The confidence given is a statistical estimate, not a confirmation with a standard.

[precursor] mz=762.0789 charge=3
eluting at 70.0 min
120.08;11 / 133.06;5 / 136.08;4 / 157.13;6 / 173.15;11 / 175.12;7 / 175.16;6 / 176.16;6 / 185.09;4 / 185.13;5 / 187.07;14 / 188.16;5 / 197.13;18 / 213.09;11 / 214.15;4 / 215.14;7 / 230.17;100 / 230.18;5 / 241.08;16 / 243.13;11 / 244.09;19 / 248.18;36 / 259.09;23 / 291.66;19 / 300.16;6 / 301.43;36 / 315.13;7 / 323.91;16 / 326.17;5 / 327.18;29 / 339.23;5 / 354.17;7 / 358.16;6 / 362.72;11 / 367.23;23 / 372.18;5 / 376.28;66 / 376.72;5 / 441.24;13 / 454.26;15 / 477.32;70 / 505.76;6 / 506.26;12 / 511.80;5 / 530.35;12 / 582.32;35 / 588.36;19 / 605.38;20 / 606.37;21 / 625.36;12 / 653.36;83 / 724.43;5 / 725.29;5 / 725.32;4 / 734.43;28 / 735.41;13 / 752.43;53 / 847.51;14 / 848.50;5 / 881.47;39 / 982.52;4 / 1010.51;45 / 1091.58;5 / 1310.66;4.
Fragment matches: y1 +K(tmt) = 376.28; y2 +T = 477.32; y3 +Q = 605.38; y4 +E = 734.43; y5 +L = 847.51; b1 +(tmt)-H = 367.23; b2 +S = 454.26; b3 +Q = 582.32; b3(2+) = 291.66; b4 +A = 653.36; b4(2+) = 327.18; b5 +V = 752.43; b5(2+) = 376.72; b6 +E = 881.47; b6(2+) = 441.24; b7 +E = 1010.51; b7(2+) = 505.76; y3-NH3 = 588.36; b5-NH3 = 735.41; a1 = 339.23; a4 = 625.36; a5 = 724.43; a7 = 982.52; internal LA-CO = 157.13; internal LA = 185.13; internal AD = 187.07; internal EL-CO = 215.14; internal EE-H2O = 241.08; internal EL = 243.13; internal DQ = 244.09; internal EE = 259.09; internal AVE = 300.16; internal ADQ = 315.13; internal EEL-H2O = 354.17; internal VEE = 358.16; internal EEL = 372.18; tag ion = 230.17
Proposed sequence: (tmt)-HSQAVEELADQLEQTK(tmt)
ID confidence: very high
Calculated mass: 2283.2112 Da | Precursor mass error: +1.6 ppm | Backbone bonds with an ion: 12 of 15 | Source protein: Myosin-9 (Myh9, Q8VDD5) | Protein's organism: Mus musculus | Measured neutral mass: 2283.215 Da

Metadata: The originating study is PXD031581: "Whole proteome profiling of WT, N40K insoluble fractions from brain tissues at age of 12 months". Origin (species): Mus musculus. Experimental condition: run type: fraction series; material: hippocampus; time: 12 months of age; extract: RIPA-insoluble fraction (8 M urea, 2% SDS); tmt mix: wild type and N40K transgenic; fraction: 33. Digestion protease: trypsin. Spectra from Q Exactive HF, fragmentation method HCD.